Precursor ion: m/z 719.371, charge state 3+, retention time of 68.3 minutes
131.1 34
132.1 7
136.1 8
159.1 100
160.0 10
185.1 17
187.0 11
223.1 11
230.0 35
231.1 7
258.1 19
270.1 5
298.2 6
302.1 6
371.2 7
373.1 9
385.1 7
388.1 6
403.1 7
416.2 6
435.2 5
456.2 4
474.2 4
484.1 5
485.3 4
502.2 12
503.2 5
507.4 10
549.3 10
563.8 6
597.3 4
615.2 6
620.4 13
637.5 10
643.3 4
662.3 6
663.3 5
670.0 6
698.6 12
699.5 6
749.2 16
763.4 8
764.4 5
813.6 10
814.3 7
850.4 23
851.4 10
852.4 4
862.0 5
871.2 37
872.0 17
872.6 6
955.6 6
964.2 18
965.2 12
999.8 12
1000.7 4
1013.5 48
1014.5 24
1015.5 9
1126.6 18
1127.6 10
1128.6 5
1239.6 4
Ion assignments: 185.1 -> y1 +R[Label:13C(6)15N(4)], 298.2 -> y2 +I, 435.2 -> y3 +H, 549.3 -> y4 +N, 662.3 -> y5 +L, 763.4 -> y6 +T, 850.4 -> y7 +S, 1013.5 -> y8 +Y, 1126.6 -> y9 +I, 1239.6 -> y10 +L, 620.4 -> y10++, 670.0 -> y11++ +V, 698.6 -> y12++ +G, 749.2 -> y13++ +T, 813.6 -> y14++ +E, 871.2 -> y15++ +D, 964.2 -> y16++ +W, 999.8 -> y17++ +A, 230.0 -> b3 +SAA, 416.2 -> b4 +W, 131.1 -> a2, 388.1 -> a4, 136.1 -> imm(Y), 764.4 -> y6 isotope, 851.4 -> y7 isotope, 1014.5 -> y8 isotope, 1127.6 -> y9 isotope
Proposed peptide: SAAWDETGVLIYSTLNHIR[Label:13C(6)15N(4)] (confident, 99%)
Share of listed intensity explained: 53%
Backbone bonds with an ion: 17 of 18
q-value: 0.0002
Order taken from the database: S1-A2

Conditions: The sample was prepared from Saccharomyces cerevisiae. Recorded for this sample: material: chromatin fraction. Proteins were proteolysed with trypsin. Tandem mass spectra were obtained on Orbitrap Fusion by means of HCD fragmentation. Fragment m/z values are accurate only to about 0.5.